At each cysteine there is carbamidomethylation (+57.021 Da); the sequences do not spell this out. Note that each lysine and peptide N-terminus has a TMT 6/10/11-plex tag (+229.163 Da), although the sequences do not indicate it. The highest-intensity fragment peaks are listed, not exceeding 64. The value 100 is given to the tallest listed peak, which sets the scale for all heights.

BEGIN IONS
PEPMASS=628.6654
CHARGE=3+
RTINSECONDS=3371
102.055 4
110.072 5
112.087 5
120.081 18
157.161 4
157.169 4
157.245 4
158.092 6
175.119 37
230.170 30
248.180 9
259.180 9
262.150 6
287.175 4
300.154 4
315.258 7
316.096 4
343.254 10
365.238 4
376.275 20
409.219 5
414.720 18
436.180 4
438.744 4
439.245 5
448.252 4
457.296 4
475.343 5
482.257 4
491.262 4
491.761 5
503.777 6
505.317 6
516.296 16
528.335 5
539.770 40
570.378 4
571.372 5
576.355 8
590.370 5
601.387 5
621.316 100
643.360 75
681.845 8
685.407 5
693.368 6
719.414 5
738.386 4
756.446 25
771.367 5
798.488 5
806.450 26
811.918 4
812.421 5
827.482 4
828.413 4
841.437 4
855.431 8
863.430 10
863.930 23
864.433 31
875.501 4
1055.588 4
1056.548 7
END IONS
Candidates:
1) LNADLANDLGNLFSR with a sodium ion in place of a proton (+21.982 Da) (unlocalised) [probable, 90%]
Protein: Methionine--tRNA ligase (metG, A0ABX6NAD1)
Observed mass: 1882.974 Da
Interpreted peaks: 621.316: y11 2+; 643.360: b4; 175.119: y1; 230.170: whole tag; 806.450: y7; 756.446: b5; 120.081: Imm-F; 343.254: b1; 315.258: a1; 693.368: y6; 262.150: y2; 158.092: y1-NH3; 771.367: y14 2+; 528.335: b3; 112.087: Imm-R-NH3; 409.219: y3; 457.296: b2; 436.180: int LAND[Cation:Na]; 827.482: b6; 300.154: int ADL

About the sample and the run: The biological material was derived from Oceanidesulfovibrio marinus. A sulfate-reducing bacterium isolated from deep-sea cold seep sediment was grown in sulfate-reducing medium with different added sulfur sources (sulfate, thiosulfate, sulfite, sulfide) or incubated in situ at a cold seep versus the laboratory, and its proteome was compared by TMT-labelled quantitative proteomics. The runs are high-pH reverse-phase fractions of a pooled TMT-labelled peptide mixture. Experimental condition: run type: fraction series; strain: CS1; material: cells. Enzyme: trypsin. Mass spectrometer: Q Exactive Plus. Fragmentation method: HCD.